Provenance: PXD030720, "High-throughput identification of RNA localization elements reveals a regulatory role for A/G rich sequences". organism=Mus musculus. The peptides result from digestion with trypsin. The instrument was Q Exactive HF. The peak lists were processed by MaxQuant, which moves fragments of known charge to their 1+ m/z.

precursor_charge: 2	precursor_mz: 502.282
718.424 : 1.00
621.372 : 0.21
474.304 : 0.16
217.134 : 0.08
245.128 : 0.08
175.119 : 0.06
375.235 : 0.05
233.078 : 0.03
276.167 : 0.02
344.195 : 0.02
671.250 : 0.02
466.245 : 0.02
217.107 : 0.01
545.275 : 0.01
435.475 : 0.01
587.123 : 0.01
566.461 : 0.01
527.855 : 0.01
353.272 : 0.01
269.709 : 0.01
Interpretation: GDLPFVVTR
Posterior probability: 99%
Mods: none
Elemental formula: C46H74N12O13
Monoisotopic mass: 1002.5498 Da
Backbone bonds with an ion: 6 of 8
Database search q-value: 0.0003
From protein: Myosin-9 (Myh9, Q8VDD5)
Taxon: Mus musculus
Order taken from the database: G1-L3
Ions assigned: 175.12 y1, 217.13 int(PF-CO), 245.13 int(PF), 276.17 y2, 344.20 int(PFV), 375.24 y3, 474.30 y4, 621.37 y5, 718.42 y6